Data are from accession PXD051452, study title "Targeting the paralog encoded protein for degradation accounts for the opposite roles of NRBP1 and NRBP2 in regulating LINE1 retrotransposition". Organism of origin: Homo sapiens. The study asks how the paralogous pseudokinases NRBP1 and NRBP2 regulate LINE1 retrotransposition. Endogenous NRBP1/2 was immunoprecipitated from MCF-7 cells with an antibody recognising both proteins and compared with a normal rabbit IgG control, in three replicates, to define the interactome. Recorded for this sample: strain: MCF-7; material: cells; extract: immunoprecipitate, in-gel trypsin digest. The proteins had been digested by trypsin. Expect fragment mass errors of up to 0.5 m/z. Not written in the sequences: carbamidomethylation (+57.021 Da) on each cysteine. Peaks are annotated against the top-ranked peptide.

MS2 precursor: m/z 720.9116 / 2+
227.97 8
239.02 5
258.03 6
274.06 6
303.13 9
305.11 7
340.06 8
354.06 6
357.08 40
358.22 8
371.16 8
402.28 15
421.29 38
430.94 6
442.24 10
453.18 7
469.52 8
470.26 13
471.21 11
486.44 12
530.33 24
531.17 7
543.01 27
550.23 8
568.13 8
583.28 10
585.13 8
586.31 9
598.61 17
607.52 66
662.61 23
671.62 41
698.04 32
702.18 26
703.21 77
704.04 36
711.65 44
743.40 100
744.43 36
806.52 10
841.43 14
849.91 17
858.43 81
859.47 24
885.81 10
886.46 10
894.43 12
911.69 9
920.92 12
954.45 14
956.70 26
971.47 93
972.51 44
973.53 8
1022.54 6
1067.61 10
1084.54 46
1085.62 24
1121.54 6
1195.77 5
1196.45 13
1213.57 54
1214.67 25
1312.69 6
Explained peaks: {"y2": 303.13, "y3": 402.28, "y4": 530.33, "y6": 743.40, "y7": 858.43, "y8": 971.47, "y8 2+": 486.44, "y9": 1084.54, "y9 2+": 543.01, "y10": 1213.57, "y10 2+": 607.52, "y11 2+": 671.62, "b2": 227.97, "b3": 357.08, "b4": 470.26, "b5": 583.28, "y7-NH3": 841.43, "y8-NH3": 954.45, "y9-NH3": 1067.61, "b3-NH3": 340.06, "b4-NH3": 453.18, "b8-NH3": 894.43, "b9-NH3": 1022.54, "b10-NH3": 1121.54, "a4": 442.24, "parent-H2O 2+": 711.65, "b3 isotope": 358.22, "y4 isotope": 531.17, "y6 isotope": 744.43, "y7 isotope": 859.47, "y8 isotope": 972.51, "y9 isotope": 1085.62, "y10 isotope": 1214.67}
Sequence: VQEILDNVQVRK
Reliability: very strong, 99%
Mods: none; Formula: C62H109N19O20; Theoretical neutral mass: 1439.8096 Da; Matched intensity: 67%; Bond coverage: 9 of 11; Source protein: Centriolar coiled-coil protein of 110 kDa (CCP110, O43303); Location: 82-93